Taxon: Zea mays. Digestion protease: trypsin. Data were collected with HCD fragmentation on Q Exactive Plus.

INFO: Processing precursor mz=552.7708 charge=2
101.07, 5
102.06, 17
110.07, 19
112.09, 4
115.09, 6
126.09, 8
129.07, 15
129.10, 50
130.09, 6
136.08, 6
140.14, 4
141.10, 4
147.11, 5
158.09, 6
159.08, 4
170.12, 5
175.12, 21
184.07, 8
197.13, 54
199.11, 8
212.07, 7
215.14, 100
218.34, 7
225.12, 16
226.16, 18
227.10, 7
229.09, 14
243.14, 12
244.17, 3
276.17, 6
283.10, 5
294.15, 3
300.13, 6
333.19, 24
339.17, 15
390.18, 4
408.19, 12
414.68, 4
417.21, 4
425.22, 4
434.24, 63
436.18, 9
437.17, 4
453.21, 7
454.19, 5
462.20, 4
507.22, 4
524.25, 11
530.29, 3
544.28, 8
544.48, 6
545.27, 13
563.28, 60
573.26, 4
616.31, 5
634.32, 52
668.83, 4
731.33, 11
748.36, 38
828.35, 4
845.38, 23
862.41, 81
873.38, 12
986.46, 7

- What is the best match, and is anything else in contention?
  EINNAETGTR
Confidence: 0.99

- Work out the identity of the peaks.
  [(102.06, "a1"), (112.09, "R-NH3 immonium"), (158.09, "y1-NH3"), (159.08, "TG internal"), (175.12, "y1"), (215.14, "a2"), (225.12, "b2-H2O"), (229.09, "NN internal"), (243.14, "b2"), (276.17, "y2"), (300.13, "NNA internal"), (333.19, "y3"), (339.17, "b3-H2O"), (417.21, "y4-NH3"), (434.24, "y4"), (453.21, "b4-H2O"), (454.19, "b4-NH3"), (524.25, "b5-H2O"), (545.27, "y5-H2O"), (563.28, "y5"), (616.31, "y6-H2O"), (634.32, "y6"), (731.33, "y7-NH3"), (748.36, "y7"), (845.38, "y8-NH3"), (862.41, "y8")]

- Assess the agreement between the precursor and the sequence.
  The deviation from the calculated m/z of 552.7676 is +5.7 ppm.